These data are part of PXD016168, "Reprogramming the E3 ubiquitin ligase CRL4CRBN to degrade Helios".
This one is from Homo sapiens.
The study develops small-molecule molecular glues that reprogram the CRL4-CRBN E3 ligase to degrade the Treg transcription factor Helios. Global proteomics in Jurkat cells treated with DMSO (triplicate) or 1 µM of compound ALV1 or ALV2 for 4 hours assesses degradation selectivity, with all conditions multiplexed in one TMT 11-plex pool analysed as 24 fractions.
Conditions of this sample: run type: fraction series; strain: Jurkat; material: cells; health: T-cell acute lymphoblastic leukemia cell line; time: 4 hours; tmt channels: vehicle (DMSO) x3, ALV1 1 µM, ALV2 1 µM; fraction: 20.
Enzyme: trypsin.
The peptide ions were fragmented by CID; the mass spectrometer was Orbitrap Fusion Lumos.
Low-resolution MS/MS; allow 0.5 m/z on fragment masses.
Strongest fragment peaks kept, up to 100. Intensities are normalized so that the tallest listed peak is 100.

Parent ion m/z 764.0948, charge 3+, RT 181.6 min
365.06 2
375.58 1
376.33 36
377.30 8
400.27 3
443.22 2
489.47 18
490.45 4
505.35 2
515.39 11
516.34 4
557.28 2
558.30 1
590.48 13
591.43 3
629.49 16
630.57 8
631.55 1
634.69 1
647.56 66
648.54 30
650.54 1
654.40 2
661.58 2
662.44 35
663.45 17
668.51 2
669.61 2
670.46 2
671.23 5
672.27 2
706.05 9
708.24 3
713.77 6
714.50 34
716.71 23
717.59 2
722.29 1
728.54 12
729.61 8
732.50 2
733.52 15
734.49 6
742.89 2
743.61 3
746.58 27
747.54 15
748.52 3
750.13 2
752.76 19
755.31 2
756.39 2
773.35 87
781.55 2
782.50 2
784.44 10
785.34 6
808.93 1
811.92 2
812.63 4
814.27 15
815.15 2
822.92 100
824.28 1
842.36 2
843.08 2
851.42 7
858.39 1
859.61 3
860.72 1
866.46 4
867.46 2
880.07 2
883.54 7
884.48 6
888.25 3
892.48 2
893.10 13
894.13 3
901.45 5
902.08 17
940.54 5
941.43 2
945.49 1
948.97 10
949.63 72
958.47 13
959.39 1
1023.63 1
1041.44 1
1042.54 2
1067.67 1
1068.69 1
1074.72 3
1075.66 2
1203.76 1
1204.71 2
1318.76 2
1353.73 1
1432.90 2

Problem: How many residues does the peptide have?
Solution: 17 residues long.

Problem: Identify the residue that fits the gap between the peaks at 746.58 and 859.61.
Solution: The spacing of 113.03 matches leucine or isoleucine (L/I), whose residue mass is 113.08.

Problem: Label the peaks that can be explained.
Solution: 376.33 y1 | 489.47 y2 | 590.48 y3 | 647.56 y4 | 746.58 y5 | 859.61 y6 | 1432.90 y11 | 400.27 b2 | 515.39 b3 | 662.44 b4 | 1074.72 b8 | 716.71 b11++ | 773.35 b12++ | 822.92 b13++ | 901.45 b15++ | 958.47 b16++ | 629.49 y4-H2O | 728.54 y5-H2O | 948.97 b16-H2O++ | 733.52 a5 | 377.30 y1 isotope | 490.45 y2 isotope | 516.34 b3 isotope | 591.43 y3 isotope | 630.57 y4-H2O isotope | 648.54 y4 isotope | 663.45 b4 isotope | 747.54 y5 isotope | 860.72 y6 isotope | 1075.66 b8 isotope

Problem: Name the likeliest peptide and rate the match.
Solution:
1. (+229.16)-AVDFVPSEENNLVGTLK(+229.16) [firm, 99%]

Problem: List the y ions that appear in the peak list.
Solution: y1, y2, y3, y4, y5, y6 and y11.